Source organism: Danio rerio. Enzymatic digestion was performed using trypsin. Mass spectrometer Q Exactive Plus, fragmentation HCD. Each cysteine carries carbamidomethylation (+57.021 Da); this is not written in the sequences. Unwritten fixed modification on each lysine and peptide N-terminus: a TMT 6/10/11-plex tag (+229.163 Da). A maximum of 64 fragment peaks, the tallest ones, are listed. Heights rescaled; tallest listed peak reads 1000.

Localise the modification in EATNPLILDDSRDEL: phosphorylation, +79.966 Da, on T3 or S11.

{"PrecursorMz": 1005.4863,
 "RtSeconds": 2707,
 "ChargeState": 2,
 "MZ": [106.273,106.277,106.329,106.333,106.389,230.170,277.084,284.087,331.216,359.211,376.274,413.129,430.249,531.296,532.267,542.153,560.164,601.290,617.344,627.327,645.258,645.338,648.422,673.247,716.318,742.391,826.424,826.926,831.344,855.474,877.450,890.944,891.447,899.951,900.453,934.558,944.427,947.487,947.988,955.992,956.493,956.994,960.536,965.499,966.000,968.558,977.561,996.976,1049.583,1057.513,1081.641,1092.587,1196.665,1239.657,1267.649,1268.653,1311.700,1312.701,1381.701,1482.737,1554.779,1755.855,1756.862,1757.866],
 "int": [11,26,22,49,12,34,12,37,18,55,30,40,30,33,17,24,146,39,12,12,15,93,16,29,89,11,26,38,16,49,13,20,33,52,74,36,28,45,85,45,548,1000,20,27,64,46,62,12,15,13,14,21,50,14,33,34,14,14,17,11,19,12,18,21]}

The modification sits at S11, so the peptide is EATNPLILDDS(+79.97)RDEL. Judged by b4 at 645.338, b6 at 855.474 and b9 at 1196.665, the fit is to S11 and not to T3.

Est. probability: 0.99
Peak annotations: cleaved tag (230.17) | a1 (331.22) | b1 (359.21) | b2 (430.25) | b3 (531.30) | y4 (532.27) | y5-H3PO4 (601.29) | a4 (617.34) | b4-H2O (627.33) | b4 (645.34) | y6-H3PO4 (716.32) | b5 (742.39) | b13-H3PO4++ (826.42) | b13-H3PO4++ iso1 (826.93) | y7-H3PO4 (831.34) | b6 (855.47) | b14-H3PO4++ (890.94) | b14-H3PO4++ iso1 (891.45) | y8-H3PO4 (944.43) | precursor-H3PO4++ (956.49) | precursor-H3PO4++ iso1 (956.99) | b7 (968.56) | precursor-NH3++ (996.98) | y9-H3PO4 (1057.51) | b8 (1081.64) | b9 (1196.67) | y11-H3PO4 (1267.65) | y11-H3PO4 iso1 (1268.65) | b10 (1311.70) | b10 iso1 (1312.70) | y12-H3PO4 (1381.70) | y13-H3PO4 (1482.74)